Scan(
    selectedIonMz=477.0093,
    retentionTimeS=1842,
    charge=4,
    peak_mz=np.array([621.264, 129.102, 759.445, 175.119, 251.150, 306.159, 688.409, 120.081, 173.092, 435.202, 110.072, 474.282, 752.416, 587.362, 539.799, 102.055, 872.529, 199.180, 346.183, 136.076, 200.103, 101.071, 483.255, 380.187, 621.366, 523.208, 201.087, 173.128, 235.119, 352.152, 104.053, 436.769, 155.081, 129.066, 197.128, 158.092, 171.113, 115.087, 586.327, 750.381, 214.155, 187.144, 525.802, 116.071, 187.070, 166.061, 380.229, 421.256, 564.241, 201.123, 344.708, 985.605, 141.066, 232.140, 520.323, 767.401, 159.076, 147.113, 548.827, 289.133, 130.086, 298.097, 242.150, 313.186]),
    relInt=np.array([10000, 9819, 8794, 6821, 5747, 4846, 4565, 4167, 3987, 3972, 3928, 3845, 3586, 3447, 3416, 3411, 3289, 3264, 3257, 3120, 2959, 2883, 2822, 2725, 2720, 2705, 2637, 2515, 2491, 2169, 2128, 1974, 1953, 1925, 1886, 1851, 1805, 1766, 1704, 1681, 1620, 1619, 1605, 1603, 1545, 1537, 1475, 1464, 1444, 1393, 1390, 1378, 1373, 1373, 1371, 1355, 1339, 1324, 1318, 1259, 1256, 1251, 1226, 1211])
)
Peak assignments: 175.119 (y1+ +R), 232.140 (y2+ +G), 346.183 (y3+ +N), 474.282 (y4+ +K), 587.362 (y5+ +L), 688.409 (y6+ +T), 344.708 (y6++), 759.445 (y7+ +A), 380.229 (y7++), 872.529 (y8+ +I), 436.769 (y8++), 985.605 (y9+ +L), 129.066 (b2+ +AG), 523.208 (b5+ +PHC(+57.02)), 158.092 (y1-NH3+), 548.827 (y10-NH3++), 352.152 (b7-H2O++), 101.071 (a2+), 313.186 (int(AQL)), 110.072 (imm. H)
Call: AGPHC(+57.02)PTAQLIATLKNGR - high, 99%
Modifications: carbamidomethylation on C5; Elemental formula: C81H137N27O24S; Precursor error: +1.6 ppm; Intensity explained: 34%; Bonds covered: 11 of 17; Observed mass: 1904.008 Da

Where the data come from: Source species: Homo sapiens. Experimental condition: material: PBMC supernatant (secretome). Proteins were digested with trypsin. Fragmentation method: HCD.